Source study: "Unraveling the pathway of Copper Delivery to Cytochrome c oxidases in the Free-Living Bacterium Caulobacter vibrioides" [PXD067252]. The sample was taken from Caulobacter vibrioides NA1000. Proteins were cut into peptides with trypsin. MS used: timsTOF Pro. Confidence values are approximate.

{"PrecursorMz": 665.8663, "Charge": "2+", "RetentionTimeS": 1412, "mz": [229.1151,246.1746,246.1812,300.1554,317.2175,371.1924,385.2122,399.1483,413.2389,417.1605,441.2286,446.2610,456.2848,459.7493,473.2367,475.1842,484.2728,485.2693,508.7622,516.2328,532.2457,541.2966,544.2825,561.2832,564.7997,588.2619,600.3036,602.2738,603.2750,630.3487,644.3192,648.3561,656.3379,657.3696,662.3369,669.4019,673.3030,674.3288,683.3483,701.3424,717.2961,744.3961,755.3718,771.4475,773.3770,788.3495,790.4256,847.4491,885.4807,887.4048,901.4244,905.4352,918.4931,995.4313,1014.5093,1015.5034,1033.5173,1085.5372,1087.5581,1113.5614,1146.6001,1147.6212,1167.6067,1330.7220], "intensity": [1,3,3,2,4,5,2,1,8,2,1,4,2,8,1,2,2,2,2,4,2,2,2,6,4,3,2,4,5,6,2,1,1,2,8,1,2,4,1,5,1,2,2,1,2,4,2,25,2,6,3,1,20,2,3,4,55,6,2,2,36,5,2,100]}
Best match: ALIDAGKTDEAVK (99%)
Mods: none
Share of listed intensity explained: 77%
Bonds covered: 11 of 12
From protein: Lysine--tRNA ligase (lysS, B8GXH3)
Species: Caulobacter vibrioides
Neutral mass: 1329.718 Da
Residues the ladder does not order: V12-K13
Peak identities:
prec	1330.72
y10	1033.52
y11	1146.60
y8	847.45
y9	918.49
y6	662.34
y9^2	459.75
b4	413.24
b11	1085.54
y12^2	630.35
y5	561.28
y3	317.22
y11-H2O^2	564.80
y4	446.26
y10-H2O	1015.50
y2	246.18
b10	1014.51
internal IDA	300.16
b6	541.30
b5	484.27
b12-NH3	1167.61
b9	885.48
y6-H2O	644.32
y7	790.43
internal TDEA	417.16
a5	456.28
b7	669.40